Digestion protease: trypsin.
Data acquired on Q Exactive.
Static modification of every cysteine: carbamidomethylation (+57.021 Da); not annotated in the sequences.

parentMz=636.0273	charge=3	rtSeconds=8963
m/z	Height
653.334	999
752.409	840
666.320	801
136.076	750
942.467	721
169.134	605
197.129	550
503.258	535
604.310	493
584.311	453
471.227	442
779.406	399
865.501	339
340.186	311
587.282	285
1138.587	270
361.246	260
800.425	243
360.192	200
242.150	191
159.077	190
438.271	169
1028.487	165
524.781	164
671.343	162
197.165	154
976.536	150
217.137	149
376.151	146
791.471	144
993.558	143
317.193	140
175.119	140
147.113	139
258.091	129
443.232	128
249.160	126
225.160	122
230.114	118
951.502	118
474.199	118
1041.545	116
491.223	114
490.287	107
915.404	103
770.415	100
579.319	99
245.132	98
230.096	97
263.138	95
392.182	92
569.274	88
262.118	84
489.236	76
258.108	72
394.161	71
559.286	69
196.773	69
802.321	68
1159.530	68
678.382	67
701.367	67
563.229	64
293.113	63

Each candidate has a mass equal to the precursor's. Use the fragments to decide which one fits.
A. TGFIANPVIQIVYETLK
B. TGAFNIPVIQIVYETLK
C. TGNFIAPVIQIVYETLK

B fits best. Matched b and y ions: 10 for A, 12 for B and 10 for C.

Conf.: 99%
Matched peaks: 136.076 = Y immonium, 147.113 = y1+, 159.077 = b2+, 230.114 = b3+, 361.246 = y3+, 376.151 = int. YET-H2O, 392.182 = int. VYE, 394.161 = int. YET, 438.271 = int. PVIQ, 474.199 = b5-NH3+, 490.287 = y4+, 491.223 = b5+, 587.282 = b6-NH3+, 604.310 = b6+, 701.367 = b7+, 752.409 = y6+, 800.425 = b8+, 865.501 = y7+, 976.536 = y8-NH3+, 993.558 = y8+